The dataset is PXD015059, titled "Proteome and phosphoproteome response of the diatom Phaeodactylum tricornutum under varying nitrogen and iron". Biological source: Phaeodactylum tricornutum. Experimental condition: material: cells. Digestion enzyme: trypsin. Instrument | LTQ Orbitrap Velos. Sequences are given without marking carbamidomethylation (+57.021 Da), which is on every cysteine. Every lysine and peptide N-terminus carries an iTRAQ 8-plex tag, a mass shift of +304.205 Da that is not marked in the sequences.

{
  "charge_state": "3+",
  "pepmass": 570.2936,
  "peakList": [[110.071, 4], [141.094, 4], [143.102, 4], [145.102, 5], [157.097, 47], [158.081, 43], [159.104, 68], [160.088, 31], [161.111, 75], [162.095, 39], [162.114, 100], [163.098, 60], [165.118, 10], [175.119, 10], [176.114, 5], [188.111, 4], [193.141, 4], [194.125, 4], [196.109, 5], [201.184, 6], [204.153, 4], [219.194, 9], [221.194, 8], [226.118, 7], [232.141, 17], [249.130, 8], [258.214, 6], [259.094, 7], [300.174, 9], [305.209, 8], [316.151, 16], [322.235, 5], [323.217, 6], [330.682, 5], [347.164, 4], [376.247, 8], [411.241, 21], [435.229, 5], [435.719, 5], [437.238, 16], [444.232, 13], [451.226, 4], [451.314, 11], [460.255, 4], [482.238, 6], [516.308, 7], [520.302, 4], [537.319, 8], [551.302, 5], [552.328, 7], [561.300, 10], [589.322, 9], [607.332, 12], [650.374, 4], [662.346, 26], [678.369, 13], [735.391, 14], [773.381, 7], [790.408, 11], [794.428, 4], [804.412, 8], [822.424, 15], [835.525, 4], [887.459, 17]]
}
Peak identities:
- 175.119: y1
- 232.141: y2
- 347.164: y3
- 376.247: b1
- 435.229: y8-18^2+
- 435.719: y8-17^2+
- 444.232: y8^2+
- 460.255: y4
- 520.302: b3
- 561.300: y5
- 589.322: b4-18
- 607.332: b4
- 650.374: a5
- 662.346: y6
- 678.369: b5
- 735.391: b6
- 773.381: y7-17
- 790.408: y7
- 794.428: a7
- 804.412: b7-18
- 822.424: b7
- 887.459: y8
Suggested sequence: AGSSAGSPQTTLDGR (0.99)
PTMs: only the fixed ones
Error: -6.1 ppm
Explained intensity: 24%
Backbone bonds with an ion: 13 of 14
Protein: Uncharacterized protein (PHATRDRAFT_44488, B7FUA4)
Residues: 134-148
Cleavage: one end was not made by the enzyme
Stretches of unproven order: G2-S3